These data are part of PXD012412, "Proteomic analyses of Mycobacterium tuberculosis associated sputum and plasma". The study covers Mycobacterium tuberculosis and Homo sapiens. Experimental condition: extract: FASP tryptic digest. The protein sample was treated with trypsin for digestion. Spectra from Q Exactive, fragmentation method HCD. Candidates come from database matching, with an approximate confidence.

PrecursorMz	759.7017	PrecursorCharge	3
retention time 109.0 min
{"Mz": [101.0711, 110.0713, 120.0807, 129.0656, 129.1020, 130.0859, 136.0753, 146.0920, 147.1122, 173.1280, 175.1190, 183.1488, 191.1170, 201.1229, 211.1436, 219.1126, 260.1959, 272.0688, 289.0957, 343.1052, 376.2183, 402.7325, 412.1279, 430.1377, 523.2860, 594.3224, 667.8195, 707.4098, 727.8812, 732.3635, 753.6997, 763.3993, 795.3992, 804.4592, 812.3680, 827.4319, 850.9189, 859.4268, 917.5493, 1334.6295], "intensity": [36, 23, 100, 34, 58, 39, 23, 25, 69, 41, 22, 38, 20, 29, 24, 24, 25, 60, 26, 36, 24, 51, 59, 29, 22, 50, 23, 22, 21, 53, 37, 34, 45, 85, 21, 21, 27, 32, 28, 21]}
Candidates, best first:
* QC[+57.0215]ASLQAAIADAEQRGEM[+15.9949]ALK (prob. 0.90)
Mods: carbamidomethylation on C2 and oxidation on M18; Elemental formula: C92H157N29O34S2; Share of listed intensity explained: 44%; Backbone bonds with an ion: 6 of 20; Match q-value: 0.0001; Measured neutral mass: 2276.083 Da; Residues whose order the peaks leave open: Q1-C2, A3-L5, A7-I9, A10-A19
Annotated peaks:
a1	101.0711
y1-H2O	129.1020
y1-NH3	130.0859
y1	147.1122
y2	260.1959
b2-NH3	272.0688
b2	289.0957
b3-NH3	343.1052
b4-NH3	430.1377
y12++	667.8195
precursor-H2O+++	753.6997
y15-CH4SO++	763.3993
y15++	795.3992
b8-H2O	812.3680
y16-CH4SO++	827.4319
y16-NH3++	850.9189
y16++	859.4268
y12	1334.6295